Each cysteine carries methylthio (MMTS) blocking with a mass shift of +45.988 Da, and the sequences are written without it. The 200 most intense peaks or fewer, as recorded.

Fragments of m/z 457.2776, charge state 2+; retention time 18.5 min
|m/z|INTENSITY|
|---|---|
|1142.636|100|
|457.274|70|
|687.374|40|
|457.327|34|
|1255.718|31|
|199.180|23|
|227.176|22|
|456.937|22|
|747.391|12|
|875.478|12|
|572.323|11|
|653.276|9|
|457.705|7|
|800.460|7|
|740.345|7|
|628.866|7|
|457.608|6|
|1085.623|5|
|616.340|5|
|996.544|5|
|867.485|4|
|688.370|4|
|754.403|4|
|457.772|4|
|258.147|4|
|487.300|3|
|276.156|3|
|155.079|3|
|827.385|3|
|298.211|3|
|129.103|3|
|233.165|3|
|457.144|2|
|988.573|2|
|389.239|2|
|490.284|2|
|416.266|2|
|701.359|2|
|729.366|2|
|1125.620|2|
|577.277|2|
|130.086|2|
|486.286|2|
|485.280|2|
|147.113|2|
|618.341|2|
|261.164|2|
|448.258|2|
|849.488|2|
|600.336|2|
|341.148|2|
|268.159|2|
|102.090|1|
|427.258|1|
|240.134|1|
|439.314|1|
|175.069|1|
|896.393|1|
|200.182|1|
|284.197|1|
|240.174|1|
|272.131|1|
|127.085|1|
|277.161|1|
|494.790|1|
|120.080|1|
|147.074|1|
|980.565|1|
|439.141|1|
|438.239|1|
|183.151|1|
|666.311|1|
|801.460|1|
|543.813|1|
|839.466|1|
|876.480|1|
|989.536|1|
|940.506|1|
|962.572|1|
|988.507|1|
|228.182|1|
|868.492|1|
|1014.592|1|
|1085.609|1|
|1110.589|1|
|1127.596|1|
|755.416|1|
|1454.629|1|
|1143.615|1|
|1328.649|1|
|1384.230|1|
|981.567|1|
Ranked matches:
#1 LLAEAIQR - 0.99
Modifications: none; Monoisotopic mass: 912.5393 Da; Cleavages seen: 5 of 7; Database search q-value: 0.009; From protein: ribose-phosphate diphosphokinase (Tb10.6k15.0970, Q38A32); Organism: Trypanosoma brucei; Observed mass: 912.541 Da; Residues the ladder does not order: I6-R8
Labelled peaks: 416.266 = y3, 487.300 = y4, 616.340 = y5, 687.374 = y6, 800.460 = y7, 227.176 = b2, 298.211 = b3, 427.258 = b4, 199.180 = a2, 457.274 = prec^2, 200.182 = a2 isotope, 228.182 = b2 isotope, 688.370 = y6 isotope, 801.460 = y7 isotope

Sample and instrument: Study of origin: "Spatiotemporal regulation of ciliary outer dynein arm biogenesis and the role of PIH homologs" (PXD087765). The biological source of the sample is Trypanosoma brucei. Sample conditions: genotype: PIH1D1 RNAi knockdown. Digestion: trypsin. Instrument = TripleTOF 5600.